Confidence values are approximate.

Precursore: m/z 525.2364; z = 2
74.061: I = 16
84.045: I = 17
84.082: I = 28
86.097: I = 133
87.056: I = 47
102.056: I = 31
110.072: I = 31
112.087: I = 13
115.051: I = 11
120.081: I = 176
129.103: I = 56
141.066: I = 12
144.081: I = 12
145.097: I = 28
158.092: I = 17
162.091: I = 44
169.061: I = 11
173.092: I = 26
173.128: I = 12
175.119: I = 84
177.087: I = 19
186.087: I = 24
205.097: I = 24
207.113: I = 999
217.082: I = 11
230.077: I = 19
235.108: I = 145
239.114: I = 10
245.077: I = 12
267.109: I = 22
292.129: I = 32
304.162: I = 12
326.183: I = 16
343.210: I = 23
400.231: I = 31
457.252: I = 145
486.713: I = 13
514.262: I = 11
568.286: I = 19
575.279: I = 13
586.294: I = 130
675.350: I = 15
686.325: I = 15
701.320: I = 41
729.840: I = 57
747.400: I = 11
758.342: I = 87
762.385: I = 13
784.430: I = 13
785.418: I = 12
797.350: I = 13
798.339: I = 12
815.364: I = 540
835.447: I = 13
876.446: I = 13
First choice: SFGGDEGGPAR
Reliability: confident, 99%
Not ruled out: -
Chemical formula: C43H64N14O17
Calculated mass: 1048.4574 Da
Precursor error: +0.8 ppm
Intensity explained: 80%
Bond coverage: 8 of 10
Order not fixed by the main ion series: S1-F2, P9-A10
Peak labels:
E-H2O immonium	84.045
internal GG-CO	87.056
E immonium	102.056
R-NH3 immonium	112.087
internal GG	115.051
F immonium	120.081
y1-NH3	158.092
y1	175.119
internal FG	205.097
a2	207.113
internal DE-CO	217.082
internal GGD	230.077
b2	235.108
internal DE	245.077
b3	292.129
y3-NH3	326.183
y3	343.210
y4	400.231
y5	457.252
y6-H2O	568.286
y6	586.294
y7	701.320
y8	758.342
y9-H2O	797.350
y9-NH3	798.339
y9	815.364

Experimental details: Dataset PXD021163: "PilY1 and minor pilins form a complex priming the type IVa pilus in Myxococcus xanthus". Taxon: Myxococcus xanthus DK 1622. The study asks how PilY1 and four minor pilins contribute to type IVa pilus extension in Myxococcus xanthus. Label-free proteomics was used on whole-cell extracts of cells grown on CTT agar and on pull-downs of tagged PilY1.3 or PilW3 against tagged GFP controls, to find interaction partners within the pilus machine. Sample conditions: strain: DK1622 derivative. Enzyme used for proteolysis: trypsin. Instrument = Q Exactive.